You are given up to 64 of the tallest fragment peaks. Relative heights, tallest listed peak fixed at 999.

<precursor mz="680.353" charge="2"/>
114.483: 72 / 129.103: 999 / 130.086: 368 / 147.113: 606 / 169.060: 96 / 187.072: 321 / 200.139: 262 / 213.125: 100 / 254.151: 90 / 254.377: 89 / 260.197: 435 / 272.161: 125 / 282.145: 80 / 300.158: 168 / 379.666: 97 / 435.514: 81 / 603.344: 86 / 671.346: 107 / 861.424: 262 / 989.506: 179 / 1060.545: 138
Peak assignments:
mz,ion
129.10,y1-H2O
130.09,y1-NH3
147.11,y1
169.06,b2-H2O
187.07,b2
200.14,int(AK)
260.20,y2
272.16,a3
282.15,b3-H2O
300.16,b3
603.34,y5
671.35,prec-H2O++
861.42,y7
989.51,y8
1060.55,y9
Shortlist:
- EGIAKEEAE(+14.02)ELK [outside chance]
- EGIAKEEAEE(+14.02)LK [outside chance]
- EGIAKE(+14.02)EAEELK [outside chance]
- EGIAKEE(+14.02)AEELK [outside chance]
Localization is not certain.
Protein: Large ribosomal subunit protein bL12 (rplL, P02394)

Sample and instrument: Source organism: Bacillus subtilis subsp. subtilis str. 168. The sample: strain: 168. Digestion protease: trypsin. These spectra were measured on Q Exactive.